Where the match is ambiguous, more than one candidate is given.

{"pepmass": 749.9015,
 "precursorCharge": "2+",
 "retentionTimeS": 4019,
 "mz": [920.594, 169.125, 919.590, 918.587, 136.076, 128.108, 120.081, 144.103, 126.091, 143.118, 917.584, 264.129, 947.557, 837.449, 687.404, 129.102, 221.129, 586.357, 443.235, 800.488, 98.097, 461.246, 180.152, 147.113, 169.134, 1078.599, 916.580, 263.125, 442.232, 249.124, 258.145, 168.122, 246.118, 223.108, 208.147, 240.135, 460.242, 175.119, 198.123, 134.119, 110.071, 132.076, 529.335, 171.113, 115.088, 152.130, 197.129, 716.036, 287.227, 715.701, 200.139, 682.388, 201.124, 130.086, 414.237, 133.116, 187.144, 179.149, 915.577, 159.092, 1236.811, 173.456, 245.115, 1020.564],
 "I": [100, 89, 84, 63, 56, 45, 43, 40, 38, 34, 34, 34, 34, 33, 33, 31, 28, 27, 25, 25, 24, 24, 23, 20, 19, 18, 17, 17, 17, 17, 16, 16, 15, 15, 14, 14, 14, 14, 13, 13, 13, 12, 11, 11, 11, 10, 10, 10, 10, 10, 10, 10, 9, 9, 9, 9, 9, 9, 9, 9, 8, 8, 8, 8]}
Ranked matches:
1. GISYMFLTGPSVVK: 0.99
Precursor error: -1.1 ppm
Share of listed intensity explained: 26%
Assigned peaks: 120.08 -> immonium F, 129.10 -> y1-H2O, 130.09 -> y1-NH3, 136.08 -> immonium Y, 143.12 -> a2, 147.11 -> y1, 171.11 -> b2, 240.14 -> b3-H2O, 258.15 -> b3, 529.34 -> y5, 586.36 -> y6, 687.40 -> y7, 800.49 -> y8, 947.56 -> y9, 1078.60 -> y10

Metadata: The proteins underwent trypsin digestion. Acquisition: HCD on Orbitrap Fusion Lumos.